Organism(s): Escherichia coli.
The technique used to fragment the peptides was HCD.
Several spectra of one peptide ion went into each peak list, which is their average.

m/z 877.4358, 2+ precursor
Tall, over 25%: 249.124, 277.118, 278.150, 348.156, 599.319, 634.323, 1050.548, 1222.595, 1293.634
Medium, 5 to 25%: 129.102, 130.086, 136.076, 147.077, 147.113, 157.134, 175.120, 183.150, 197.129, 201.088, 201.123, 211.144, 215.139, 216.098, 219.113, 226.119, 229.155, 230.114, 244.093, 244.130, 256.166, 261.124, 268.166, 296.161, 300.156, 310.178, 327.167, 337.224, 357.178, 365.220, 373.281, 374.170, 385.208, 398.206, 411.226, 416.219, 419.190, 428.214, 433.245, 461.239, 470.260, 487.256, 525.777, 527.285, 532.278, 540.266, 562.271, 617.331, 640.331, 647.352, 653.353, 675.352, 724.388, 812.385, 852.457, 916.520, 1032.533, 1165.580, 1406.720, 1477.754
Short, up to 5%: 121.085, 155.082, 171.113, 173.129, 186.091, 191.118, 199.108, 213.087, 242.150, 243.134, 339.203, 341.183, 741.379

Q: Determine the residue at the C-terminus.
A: It is lysine (K).

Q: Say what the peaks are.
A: y1 +K (147.113), y2 +Y (310.178), y3 +T (411.226), y4 +E (540.266), y5 +L (653.353), y6 +A (724.388), y9 +PTQ (1050.548), y9++ (525.777), y10 +D (1165.580), y11 +G (1222.595), y12 +A (1293.634), y13 +L (1406.720), y14 +A (1477.754), b2 +FE (277.118), b3 +A (348.156), b4 +L (461.239), b5 +A (532.278), y1-H2O (129.102), y1-NH3 (130.086), y9-H2O (1032.533), a2 (249.124), a4 (433.245), int. PT-CO (171.113), int. PT (199.108), int. EA (201.088), int. DP (213.087), int. LE-CO (215.139), int. TQ (230.114), int. LAG (242.150), int. LE (243.134), int. AGD (244.093), int. ALA (256.166), int. PTQ (327.167), int. LAGD (357.178), int. EALA (385.208), int. PTQA (398.206), int. PTQALE (640.331), imm. Y (136.076)

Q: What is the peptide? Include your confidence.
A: FEALAGDPTQALETYK
Confidence: almost certain

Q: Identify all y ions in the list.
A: y1, y2, y3, y4, y5, y6, y9, y10, y11, y12, y13 and y14.

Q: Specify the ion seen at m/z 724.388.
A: The peak at m/z 724.388 is y6: the last 6 residues (ALETYK), charge 1+.

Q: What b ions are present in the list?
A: b2, b3, b4 and b5.